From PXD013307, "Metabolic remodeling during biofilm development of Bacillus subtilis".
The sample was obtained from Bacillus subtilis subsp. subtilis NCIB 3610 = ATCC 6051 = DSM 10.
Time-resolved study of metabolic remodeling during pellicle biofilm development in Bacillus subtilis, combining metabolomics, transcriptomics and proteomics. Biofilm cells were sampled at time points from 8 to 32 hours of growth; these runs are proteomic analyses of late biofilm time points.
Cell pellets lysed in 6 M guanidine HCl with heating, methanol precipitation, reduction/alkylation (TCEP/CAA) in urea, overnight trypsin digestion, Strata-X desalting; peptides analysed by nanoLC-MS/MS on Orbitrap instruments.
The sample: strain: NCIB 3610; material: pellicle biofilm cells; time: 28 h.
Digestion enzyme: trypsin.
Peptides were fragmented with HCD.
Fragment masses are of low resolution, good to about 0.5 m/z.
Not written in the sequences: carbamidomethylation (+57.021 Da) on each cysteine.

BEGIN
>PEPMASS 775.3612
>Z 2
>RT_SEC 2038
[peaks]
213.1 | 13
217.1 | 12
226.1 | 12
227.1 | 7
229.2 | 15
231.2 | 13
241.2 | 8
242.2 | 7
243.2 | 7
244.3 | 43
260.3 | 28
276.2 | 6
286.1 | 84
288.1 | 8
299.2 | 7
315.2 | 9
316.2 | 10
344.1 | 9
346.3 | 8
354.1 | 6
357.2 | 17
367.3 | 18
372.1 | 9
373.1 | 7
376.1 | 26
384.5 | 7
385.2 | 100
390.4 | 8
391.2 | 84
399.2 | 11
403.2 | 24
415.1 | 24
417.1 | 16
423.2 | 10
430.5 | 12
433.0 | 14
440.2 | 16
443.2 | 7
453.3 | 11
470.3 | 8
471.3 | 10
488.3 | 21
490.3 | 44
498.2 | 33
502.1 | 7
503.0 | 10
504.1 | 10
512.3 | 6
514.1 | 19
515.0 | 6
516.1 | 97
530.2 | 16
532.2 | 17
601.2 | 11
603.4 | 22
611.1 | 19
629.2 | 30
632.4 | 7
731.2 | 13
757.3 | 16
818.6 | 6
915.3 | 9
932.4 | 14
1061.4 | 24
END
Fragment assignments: 503.0 [y4+], 632.4 [y5+], 818.6 [y7+], 932.4 [y8+], 1061.4 [y9+], 229.2 [b2+], 376.1 [b3+], 286.1 [y2-H2O+], 357.2 [y3-H2O+], 915.3 [y8-NH3+], 471.3 [b4-H2O+]
Suggested sequence: IDFIENGEEQAER
How sure: highly likely
Modifications: none; Chemical formula: C65H100N18O26; Monoisotopic mass: 1548.7056 Da; Error: +1.4 ppm; Intensity explained: 18%; Protein match: DNA helicase IV (helD, O32215); Protein positions: 104-116; Species: Bacillus subtilis; Order not shown by the fragments: I1-D2, G7-E8, Q10-R13